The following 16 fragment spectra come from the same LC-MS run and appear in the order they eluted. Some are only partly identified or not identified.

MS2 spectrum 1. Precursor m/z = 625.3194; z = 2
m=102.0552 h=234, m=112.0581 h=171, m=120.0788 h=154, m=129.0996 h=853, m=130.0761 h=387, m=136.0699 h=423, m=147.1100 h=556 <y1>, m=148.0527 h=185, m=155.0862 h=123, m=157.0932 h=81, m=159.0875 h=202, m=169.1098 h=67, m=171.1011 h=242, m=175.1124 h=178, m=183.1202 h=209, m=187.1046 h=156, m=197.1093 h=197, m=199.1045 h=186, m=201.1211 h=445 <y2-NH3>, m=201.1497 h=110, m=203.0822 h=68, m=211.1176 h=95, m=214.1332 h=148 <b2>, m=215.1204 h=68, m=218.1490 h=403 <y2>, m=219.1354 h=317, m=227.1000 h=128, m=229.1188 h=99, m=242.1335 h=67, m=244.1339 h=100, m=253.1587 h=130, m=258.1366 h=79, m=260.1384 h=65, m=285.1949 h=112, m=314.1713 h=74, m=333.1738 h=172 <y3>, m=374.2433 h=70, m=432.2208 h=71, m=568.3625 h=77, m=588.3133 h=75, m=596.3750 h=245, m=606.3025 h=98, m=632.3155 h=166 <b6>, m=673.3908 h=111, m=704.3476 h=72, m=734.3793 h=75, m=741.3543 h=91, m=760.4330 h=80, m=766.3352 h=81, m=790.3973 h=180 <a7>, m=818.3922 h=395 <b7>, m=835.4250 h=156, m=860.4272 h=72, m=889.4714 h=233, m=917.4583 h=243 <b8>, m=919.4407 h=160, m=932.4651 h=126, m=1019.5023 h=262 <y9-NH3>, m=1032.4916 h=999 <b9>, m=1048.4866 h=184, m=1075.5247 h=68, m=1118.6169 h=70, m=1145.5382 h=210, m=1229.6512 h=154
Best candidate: GRPYTGWVDAK
Confidence: very high
Also possible: none

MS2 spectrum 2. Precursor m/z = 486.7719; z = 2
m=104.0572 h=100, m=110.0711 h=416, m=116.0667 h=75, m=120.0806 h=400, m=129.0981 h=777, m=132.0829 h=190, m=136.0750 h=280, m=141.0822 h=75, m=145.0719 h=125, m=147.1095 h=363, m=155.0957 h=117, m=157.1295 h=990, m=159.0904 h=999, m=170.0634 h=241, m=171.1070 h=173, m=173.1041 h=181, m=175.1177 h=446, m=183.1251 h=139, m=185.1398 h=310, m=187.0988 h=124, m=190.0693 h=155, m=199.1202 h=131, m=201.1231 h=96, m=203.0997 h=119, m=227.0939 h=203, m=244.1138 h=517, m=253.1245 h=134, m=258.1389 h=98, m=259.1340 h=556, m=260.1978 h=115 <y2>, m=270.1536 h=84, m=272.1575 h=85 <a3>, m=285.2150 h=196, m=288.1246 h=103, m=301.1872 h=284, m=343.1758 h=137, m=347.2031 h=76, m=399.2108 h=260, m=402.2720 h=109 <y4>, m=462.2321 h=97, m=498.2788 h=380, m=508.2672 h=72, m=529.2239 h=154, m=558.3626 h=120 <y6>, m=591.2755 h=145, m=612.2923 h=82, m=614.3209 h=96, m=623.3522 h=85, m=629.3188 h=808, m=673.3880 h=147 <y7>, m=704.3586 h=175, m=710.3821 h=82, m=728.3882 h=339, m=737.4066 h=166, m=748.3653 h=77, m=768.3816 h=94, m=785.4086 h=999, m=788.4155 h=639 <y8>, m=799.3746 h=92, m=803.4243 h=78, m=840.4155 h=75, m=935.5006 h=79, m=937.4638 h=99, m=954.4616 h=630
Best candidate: AIDDGVAAIK
Confidence: high
Also possible: none

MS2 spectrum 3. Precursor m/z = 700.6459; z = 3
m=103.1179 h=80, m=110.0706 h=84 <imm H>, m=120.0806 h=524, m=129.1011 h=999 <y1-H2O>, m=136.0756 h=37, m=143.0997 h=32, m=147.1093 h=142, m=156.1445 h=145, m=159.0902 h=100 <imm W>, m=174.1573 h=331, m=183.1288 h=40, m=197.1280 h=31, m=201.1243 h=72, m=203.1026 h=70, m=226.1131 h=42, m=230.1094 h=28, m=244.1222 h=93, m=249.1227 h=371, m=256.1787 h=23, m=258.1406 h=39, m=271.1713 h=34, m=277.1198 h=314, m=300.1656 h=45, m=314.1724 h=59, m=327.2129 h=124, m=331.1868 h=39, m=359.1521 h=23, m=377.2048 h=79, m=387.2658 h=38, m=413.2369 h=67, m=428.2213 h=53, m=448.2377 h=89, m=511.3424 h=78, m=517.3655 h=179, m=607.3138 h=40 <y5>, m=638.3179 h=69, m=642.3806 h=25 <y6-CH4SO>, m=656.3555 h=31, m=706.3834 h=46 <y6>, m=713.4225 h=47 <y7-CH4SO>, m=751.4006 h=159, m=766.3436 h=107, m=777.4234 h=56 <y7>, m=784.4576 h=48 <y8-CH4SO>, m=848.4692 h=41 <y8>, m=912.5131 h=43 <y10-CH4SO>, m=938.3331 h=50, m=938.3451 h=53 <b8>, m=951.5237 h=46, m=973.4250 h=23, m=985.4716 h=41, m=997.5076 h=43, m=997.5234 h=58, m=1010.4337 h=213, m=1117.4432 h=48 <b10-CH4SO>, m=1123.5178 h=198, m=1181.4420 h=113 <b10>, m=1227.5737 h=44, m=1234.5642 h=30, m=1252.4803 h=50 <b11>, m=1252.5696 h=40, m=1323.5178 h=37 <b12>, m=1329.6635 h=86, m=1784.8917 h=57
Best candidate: TM(ox)HNHGEDWGAAAVEM(ox)AIK
Confidence: high
Also possible: none

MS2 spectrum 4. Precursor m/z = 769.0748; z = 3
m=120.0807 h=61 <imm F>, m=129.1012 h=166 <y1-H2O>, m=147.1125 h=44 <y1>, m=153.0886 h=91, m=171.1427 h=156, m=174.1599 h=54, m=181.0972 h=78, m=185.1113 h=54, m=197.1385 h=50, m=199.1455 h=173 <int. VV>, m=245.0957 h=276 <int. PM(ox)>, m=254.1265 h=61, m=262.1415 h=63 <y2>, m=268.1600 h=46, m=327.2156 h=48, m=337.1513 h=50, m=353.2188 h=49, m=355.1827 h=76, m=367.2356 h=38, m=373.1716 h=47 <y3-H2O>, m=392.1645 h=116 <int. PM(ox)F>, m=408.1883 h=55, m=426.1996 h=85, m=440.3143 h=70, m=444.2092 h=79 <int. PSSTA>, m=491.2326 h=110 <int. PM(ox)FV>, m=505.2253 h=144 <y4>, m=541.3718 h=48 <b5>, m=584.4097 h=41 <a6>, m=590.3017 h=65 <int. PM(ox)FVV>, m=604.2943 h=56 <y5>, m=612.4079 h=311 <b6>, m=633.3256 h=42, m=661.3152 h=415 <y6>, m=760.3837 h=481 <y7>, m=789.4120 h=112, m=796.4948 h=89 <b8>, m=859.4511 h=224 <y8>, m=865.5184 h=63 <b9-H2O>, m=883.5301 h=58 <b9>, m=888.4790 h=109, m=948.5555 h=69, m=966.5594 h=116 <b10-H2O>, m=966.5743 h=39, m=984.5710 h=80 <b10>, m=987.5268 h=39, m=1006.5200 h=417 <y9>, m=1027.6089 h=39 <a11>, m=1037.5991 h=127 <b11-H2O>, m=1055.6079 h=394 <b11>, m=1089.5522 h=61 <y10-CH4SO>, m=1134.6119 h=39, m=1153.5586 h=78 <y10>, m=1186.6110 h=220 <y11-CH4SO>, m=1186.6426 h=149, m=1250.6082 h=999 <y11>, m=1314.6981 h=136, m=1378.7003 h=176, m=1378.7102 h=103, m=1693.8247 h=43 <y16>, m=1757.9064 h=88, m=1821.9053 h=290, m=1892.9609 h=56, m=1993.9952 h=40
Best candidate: KVVITAPSSTAPM(ox)FVVGVNEDK
Confidence: very high
Also possible: none

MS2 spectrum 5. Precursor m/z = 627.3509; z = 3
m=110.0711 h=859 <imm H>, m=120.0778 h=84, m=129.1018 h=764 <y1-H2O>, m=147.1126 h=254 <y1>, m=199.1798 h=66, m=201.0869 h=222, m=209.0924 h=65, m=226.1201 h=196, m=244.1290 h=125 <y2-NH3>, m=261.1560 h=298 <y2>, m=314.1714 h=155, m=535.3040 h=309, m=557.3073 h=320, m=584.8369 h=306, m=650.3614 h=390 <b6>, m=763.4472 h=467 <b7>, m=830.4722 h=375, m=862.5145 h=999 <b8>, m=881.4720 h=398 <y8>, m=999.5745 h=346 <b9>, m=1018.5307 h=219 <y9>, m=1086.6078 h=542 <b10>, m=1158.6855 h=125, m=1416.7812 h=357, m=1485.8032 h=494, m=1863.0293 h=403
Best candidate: APIRPDIVHSVFTSVNK
Confidence: high
Also possible: none

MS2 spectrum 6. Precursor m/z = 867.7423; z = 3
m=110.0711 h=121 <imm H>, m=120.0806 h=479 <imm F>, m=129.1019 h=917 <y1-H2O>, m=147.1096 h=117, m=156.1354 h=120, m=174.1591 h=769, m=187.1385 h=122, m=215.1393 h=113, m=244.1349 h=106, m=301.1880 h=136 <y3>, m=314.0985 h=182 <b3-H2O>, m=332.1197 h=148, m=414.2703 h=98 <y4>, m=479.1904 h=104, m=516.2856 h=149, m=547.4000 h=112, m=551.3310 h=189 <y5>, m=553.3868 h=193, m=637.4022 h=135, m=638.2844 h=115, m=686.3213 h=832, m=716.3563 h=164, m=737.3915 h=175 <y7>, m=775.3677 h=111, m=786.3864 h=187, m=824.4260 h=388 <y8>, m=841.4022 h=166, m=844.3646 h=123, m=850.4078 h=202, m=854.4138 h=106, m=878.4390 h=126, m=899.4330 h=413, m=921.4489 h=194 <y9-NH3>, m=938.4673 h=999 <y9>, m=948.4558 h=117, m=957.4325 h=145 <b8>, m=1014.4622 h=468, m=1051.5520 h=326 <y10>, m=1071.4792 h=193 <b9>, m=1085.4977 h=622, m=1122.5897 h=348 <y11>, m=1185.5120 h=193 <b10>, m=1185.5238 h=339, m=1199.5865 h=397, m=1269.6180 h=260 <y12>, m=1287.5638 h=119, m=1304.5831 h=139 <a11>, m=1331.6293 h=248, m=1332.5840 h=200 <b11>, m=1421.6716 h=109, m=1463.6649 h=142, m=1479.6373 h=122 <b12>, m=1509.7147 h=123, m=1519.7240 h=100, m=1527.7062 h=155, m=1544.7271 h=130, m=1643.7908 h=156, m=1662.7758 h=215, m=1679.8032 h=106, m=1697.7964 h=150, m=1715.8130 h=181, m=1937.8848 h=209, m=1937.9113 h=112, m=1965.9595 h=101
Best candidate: DSEFVEHLNNFM(ox)AINSADHIGPK
Confidence: very high
Also possible: none

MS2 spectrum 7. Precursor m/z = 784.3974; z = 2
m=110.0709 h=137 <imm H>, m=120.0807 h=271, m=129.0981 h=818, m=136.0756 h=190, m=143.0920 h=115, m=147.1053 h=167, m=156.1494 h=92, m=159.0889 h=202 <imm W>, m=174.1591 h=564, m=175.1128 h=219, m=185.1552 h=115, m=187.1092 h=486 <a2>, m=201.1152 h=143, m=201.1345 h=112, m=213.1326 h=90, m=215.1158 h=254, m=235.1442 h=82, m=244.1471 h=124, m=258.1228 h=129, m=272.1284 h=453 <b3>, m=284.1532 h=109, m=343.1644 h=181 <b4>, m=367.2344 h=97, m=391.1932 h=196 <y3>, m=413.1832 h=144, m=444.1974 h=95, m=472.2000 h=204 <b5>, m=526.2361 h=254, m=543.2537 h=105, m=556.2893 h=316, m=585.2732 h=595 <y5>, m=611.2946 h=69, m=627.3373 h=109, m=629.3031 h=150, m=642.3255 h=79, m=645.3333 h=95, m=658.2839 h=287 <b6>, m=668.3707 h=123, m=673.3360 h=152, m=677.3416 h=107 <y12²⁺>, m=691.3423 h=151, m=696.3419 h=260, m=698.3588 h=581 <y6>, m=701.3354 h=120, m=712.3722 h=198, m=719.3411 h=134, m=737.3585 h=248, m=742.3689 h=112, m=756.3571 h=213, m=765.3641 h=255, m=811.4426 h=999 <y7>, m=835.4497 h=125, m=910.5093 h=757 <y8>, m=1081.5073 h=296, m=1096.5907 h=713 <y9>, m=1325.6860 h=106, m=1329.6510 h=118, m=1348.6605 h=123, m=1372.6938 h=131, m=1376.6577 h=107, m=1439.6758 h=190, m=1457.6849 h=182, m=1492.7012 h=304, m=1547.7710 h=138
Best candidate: DVGAEWVILGHSER
Confidence: very high
Also possible: none

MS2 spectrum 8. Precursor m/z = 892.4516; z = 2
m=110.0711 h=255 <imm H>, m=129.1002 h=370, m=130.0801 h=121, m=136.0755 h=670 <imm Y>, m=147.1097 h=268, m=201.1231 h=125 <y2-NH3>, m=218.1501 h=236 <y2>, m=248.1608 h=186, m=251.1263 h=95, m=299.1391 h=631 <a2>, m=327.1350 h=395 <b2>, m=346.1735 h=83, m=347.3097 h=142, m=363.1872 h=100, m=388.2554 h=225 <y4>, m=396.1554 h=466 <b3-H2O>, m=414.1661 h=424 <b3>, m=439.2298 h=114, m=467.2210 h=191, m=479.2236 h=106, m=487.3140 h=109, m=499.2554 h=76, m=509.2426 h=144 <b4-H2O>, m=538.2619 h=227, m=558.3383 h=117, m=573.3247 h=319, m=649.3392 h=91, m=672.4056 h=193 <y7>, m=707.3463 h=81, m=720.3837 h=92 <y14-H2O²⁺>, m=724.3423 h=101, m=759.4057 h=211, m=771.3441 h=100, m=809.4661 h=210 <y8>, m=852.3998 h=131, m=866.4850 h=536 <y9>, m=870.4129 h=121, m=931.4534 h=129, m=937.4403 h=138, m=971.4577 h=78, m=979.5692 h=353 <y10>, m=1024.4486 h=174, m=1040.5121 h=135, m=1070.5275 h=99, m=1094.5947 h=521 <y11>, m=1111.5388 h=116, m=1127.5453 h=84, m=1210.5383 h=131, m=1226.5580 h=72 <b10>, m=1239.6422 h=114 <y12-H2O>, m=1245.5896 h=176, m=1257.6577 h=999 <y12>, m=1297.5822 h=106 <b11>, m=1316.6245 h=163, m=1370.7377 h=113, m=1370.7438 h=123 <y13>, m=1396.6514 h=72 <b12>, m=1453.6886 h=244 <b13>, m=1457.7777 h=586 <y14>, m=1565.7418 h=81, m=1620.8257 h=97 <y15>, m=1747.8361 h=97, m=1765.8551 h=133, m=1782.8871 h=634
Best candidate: YYSIYDLGHNAVGLAK
Confidence: very high
Also possible: none

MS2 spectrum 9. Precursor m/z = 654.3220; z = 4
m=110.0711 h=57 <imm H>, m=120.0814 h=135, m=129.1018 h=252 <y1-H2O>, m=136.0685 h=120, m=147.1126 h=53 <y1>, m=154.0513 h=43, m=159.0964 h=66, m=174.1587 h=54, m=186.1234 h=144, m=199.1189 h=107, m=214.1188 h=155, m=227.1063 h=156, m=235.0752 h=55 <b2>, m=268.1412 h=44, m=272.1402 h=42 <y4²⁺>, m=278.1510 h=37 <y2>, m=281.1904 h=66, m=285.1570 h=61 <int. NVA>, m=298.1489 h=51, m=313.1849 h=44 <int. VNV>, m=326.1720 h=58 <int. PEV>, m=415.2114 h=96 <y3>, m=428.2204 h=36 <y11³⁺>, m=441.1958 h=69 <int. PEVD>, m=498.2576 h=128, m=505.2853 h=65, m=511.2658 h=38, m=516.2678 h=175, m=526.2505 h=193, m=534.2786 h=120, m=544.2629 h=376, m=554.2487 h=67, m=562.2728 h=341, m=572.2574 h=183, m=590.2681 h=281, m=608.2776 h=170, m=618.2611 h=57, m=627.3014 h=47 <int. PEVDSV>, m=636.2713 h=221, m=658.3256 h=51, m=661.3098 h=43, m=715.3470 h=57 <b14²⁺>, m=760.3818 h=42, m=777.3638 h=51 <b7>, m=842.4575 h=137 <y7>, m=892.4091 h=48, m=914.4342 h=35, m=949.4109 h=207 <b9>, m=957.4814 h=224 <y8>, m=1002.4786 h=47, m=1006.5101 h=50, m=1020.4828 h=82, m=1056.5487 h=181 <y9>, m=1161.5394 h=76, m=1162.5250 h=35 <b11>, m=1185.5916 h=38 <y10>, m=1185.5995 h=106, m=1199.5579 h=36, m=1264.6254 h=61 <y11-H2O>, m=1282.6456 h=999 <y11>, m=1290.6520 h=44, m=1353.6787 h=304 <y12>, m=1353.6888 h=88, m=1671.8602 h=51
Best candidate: SM(ox)KPMSVDGVNVAPEVDSVLQHMK
Confidence: high
Also possible: SMKPM(ox)SVDGVNVAPEVDSVLQHMK (very low)

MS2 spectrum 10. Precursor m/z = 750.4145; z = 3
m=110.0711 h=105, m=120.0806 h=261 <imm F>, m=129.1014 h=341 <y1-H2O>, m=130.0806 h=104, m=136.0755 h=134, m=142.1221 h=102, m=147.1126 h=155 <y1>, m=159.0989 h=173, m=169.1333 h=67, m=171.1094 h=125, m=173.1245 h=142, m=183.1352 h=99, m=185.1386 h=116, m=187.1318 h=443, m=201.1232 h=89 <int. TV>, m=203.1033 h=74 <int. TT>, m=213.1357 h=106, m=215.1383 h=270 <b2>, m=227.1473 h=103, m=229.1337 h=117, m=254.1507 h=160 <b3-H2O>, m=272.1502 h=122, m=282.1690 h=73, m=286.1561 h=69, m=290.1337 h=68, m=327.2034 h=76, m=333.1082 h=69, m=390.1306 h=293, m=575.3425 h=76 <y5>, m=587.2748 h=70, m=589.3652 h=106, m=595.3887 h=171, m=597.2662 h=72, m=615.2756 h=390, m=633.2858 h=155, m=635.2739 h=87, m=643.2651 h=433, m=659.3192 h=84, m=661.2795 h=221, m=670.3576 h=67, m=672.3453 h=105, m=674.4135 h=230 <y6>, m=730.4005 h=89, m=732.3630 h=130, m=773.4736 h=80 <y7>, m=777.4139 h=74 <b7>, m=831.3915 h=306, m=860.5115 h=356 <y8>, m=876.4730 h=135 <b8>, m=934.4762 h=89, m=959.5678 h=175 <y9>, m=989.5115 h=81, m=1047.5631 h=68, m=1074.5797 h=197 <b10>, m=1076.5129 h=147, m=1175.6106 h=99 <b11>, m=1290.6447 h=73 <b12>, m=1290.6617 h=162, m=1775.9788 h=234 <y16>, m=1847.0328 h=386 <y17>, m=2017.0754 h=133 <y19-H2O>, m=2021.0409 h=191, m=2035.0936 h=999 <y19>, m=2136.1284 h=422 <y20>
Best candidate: LTGMAFRVPTTDVSVVDLTVK
Confidence: very high
Also possible: none

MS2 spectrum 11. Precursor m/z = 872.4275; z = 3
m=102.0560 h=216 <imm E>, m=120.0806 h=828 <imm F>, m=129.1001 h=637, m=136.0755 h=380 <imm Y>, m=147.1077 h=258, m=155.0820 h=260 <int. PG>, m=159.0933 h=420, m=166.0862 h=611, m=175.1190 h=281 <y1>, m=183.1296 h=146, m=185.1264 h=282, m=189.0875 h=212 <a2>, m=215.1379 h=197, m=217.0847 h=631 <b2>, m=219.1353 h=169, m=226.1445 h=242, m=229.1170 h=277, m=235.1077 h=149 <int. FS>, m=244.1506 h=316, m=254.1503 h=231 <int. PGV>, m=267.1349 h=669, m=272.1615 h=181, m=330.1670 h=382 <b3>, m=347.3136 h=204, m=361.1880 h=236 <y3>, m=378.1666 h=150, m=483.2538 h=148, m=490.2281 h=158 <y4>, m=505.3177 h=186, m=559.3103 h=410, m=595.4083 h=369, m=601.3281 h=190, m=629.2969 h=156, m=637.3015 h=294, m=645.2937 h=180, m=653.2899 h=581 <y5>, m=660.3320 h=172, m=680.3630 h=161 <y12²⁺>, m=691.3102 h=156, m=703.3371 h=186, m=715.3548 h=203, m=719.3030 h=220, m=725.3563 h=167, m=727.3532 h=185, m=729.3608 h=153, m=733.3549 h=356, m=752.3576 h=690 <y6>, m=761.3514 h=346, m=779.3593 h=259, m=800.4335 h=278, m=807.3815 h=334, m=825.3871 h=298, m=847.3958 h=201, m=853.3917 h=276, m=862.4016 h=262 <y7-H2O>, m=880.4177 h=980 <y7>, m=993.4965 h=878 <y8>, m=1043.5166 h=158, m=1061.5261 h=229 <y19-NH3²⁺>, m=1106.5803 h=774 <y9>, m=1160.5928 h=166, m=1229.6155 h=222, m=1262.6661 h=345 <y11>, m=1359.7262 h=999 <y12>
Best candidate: SEIFSTYADNQPGVLIQVYEGER
Confidence: very high
Also possible: none

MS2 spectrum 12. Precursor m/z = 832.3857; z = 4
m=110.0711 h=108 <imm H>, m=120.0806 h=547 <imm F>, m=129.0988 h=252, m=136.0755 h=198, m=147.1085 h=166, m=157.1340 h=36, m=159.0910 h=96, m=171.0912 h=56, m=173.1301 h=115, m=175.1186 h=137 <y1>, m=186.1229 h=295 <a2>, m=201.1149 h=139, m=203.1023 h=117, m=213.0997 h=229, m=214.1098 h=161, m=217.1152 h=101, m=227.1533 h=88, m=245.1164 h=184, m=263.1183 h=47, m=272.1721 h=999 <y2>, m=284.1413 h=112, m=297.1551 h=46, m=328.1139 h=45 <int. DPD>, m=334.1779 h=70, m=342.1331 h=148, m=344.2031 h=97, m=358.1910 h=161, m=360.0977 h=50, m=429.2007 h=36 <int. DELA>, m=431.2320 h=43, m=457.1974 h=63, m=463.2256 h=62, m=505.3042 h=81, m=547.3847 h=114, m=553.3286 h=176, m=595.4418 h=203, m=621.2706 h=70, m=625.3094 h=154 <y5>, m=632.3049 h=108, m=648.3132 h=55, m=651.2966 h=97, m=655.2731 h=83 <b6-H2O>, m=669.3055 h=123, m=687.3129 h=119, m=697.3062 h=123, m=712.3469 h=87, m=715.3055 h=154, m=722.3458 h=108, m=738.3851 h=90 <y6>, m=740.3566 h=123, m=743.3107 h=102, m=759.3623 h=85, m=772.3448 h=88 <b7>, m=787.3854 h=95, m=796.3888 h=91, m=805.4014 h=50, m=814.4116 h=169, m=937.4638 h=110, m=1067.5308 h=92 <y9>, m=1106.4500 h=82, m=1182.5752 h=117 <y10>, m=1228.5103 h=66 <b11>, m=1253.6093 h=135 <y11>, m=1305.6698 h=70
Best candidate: NVEESNVDPDELLFDDELADESLLTHDPR
Confidence: high
Also possible: none

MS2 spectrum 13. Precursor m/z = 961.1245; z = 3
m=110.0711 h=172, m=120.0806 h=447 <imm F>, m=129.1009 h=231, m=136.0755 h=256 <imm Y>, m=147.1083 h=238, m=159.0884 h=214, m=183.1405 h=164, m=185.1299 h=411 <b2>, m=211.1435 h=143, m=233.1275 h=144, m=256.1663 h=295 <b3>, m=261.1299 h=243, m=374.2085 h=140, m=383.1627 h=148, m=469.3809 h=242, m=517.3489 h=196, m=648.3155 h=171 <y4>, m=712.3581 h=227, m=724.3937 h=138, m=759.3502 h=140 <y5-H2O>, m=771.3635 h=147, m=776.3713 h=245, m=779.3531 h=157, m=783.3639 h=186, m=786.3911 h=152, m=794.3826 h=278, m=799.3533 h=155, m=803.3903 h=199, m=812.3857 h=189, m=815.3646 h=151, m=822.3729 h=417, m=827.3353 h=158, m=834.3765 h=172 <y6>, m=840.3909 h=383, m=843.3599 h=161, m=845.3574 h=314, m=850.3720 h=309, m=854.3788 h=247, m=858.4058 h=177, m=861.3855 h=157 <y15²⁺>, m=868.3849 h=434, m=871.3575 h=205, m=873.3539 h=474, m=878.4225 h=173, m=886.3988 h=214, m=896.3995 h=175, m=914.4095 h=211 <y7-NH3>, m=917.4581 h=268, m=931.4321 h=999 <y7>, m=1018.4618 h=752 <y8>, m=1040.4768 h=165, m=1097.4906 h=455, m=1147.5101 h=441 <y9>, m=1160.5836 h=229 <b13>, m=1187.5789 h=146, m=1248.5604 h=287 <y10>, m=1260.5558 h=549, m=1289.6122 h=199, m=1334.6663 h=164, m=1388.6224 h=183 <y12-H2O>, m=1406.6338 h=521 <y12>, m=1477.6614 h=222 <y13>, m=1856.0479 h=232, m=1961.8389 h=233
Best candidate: AIALGASTVMMGGMLAGTTESPGEYFYR
Confidence: high
Also possible: none

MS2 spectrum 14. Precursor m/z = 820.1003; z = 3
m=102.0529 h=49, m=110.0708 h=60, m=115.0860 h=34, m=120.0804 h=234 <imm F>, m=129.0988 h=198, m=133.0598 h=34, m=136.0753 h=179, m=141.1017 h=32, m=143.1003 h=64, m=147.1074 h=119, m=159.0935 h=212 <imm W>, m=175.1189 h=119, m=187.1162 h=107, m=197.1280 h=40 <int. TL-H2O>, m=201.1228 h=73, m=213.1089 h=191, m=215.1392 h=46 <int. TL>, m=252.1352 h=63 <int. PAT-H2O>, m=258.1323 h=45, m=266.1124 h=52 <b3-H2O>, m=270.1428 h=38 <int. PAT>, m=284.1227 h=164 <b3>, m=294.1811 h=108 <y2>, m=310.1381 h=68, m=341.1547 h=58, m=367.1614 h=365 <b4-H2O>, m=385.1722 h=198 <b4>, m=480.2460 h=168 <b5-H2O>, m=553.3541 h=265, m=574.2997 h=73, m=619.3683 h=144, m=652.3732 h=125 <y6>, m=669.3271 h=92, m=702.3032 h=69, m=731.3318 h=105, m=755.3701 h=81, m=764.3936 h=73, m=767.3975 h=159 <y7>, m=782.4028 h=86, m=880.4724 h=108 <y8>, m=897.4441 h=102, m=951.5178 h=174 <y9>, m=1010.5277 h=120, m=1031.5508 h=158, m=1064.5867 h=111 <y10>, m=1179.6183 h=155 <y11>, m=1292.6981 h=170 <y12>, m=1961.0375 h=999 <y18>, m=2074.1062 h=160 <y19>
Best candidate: DPATLPWGAEKIDIAIDSTGIFK
Confidence: very high
Also possible: none

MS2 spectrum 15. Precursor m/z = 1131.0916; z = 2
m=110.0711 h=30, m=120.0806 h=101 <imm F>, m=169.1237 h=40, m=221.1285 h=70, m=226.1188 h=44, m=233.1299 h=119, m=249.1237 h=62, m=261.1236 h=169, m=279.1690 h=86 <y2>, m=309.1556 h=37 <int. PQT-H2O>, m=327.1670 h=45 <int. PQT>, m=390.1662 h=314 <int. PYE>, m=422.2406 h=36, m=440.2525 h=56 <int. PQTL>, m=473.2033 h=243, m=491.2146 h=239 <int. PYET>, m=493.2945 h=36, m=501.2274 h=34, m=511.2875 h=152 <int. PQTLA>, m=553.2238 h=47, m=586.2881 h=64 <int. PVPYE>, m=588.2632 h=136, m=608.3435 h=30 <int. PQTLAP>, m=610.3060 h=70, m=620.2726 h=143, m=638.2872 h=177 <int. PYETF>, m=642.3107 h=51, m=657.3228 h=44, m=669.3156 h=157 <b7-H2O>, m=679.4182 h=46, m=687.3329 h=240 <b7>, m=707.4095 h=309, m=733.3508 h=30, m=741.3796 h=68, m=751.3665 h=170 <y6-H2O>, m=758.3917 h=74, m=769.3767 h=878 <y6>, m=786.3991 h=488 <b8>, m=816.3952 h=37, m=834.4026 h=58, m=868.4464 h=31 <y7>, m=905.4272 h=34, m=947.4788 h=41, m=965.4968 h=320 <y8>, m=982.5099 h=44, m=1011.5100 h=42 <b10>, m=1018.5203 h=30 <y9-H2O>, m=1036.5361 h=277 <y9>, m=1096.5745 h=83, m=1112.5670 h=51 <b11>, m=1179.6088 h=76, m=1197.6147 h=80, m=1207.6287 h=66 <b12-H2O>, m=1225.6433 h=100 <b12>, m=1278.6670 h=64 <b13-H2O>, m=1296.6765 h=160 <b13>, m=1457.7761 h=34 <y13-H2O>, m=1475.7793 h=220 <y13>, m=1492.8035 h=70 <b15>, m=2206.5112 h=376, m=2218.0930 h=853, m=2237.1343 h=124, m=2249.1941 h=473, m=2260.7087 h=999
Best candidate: VVSTEGNVPQTLAPVPYETFI
Confidence: high
Also possible: none

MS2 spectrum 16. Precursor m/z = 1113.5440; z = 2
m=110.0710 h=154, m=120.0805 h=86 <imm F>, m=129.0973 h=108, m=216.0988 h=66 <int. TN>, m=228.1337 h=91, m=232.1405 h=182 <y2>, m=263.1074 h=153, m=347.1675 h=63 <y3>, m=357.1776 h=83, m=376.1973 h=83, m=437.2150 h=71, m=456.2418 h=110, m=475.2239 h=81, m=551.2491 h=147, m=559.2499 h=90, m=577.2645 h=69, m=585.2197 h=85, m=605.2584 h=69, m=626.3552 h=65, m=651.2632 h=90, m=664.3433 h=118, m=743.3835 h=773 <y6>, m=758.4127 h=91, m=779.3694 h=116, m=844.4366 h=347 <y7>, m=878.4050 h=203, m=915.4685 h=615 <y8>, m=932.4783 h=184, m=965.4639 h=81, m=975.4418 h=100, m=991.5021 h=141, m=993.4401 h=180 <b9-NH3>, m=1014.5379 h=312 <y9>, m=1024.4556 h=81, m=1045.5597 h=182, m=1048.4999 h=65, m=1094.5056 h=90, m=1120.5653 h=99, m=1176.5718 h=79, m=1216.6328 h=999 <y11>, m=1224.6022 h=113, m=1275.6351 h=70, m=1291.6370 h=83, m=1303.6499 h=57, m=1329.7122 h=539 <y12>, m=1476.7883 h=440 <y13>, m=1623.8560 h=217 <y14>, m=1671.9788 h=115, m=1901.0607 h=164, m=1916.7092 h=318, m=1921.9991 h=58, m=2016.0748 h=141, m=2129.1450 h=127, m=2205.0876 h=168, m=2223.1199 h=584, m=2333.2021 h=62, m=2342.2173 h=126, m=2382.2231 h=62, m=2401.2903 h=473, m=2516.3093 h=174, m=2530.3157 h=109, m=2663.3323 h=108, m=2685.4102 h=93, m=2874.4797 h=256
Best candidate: DTNGSQFFITTVATPWLDGR
Confidence: moderate
Also possible: NTNGSQFFITTVATPWLDGR with an M+1 precursor (very low)

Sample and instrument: Digestion enzyme: trypsin.